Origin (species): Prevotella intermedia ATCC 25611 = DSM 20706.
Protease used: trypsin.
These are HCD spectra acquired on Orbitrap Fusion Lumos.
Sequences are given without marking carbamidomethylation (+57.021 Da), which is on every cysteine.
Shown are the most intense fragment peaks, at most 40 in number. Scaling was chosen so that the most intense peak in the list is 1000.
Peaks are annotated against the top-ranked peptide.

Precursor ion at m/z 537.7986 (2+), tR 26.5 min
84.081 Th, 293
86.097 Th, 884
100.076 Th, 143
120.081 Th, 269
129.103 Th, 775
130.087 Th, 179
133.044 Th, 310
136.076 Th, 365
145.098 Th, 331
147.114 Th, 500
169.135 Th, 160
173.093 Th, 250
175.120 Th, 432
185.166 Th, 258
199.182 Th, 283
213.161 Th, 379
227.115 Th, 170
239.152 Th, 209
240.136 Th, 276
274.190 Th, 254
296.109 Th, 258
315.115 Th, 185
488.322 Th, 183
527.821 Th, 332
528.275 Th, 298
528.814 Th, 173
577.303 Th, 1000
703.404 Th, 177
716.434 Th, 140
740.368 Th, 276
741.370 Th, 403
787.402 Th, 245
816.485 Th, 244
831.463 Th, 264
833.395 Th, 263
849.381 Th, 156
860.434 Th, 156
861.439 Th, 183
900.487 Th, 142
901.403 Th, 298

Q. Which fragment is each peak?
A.
- 86.097: L/I immonium
- 175.120: y1
- 227.115: b2-NH3
- 488.322: y4
- 716.434: y6
- 787.402: b7
- 831.463: y7
- 900.487: b8

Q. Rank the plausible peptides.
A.
#1 SRDVESILR, probability 99%

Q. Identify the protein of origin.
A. tRNA-2-methylthio-N(6)-dimethylallyladenosine synthase (miaB, A0A2D3LI31), residues 194 to 202.

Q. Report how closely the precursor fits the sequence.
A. The computed m/z is 537.7987; the error is therefore -0.3 ppm.